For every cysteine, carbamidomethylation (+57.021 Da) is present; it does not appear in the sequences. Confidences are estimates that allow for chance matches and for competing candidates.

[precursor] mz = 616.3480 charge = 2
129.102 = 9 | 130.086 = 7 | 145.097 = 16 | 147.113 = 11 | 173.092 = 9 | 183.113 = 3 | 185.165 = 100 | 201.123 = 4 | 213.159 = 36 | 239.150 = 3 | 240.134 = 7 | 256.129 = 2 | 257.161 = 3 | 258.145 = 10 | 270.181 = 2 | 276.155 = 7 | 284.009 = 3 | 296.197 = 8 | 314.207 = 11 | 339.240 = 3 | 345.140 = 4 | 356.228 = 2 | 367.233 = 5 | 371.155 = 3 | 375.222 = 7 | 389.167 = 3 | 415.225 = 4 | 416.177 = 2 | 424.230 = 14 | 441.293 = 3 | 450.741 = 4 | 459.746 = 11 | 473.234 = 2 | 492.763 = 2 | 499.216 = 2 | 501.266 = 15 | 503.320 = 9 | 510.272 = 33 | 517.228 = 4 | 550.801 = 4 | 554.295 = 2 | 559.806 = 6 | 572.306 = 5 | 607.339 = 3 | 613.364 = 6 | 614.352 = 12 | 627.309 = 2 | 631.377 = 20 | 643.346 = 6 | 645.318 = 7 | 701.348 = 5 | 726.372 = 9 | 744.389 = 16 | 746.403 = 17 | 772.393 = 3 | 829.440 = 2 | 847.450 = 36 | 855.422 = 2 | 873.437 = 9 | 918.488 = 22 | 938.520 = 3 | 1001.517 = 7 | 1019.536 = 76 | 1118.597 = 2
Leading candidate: LVTATDQKVEK
Estimated confidence: very strong
Other possibilities: none
Molecular formula: C53H94N14O19
Monoisotopic mass: 1230.6820 Da
Error: -0.4 ppm
Bond coverage: 10 of 10
Protein match: Inositol monophosphatase 1 (IMPA1, P29218)
Taxon: Homo sapiens
Precursor neutral mass: 1230.681 Da
Residues the ladder does not order: none
Interpreted peaks: 147.113 -> y1, 276.155 -> y2, 375.222 -> y3, 503.320 -> y4, 631.377 -> y5, 746.403 -> y6, 847.450 -> y7, 424.230 -> y7²⁺, 918.488 -> y8, 459.746 -> y8²⁺, 1019.536 -> y9, 510.272 -> y9²⁺, 1118.597 -> y10, 559.806 -> y10²⁺, 213.159 -> b2, 314.207 -> b3, 129.102 -> y1-H2O, 130.086 -> y1-NH3, 258.145 -> y2-H2O, 613.364 -> y5-H2O, 614.352 -> y5-NH3, 829.440 -> y7-H2O, 415.225 -> y7-H2O²⁺, 450.741 -> y8-H2O²⁺, 1001.517 -> y9-H2O, 501.266 -> y9-H2O²⁺, 550.801 -> y10-H2O²⁺, 296.197 -> b3-H2O, 367.233 -> b4-H2O, 185.165 -> a2, 607.339 -> precursor-H2O²⁺, 145.097 -> internal TA-CO, 173.092 -> internal TA, 183.113 -> internal VT-H2O, 201.123 -> internal VT, 257.161 -> internal QK, 345.140 -> internal TDQ, 356.228 -> internal QKV, 389.167 -> internal TATD, 416.177 -> internal ATDQ, 473.234 -> internal TDQK

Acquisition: The sample under study is from Homo sapiens. Fragmentation used: HCD.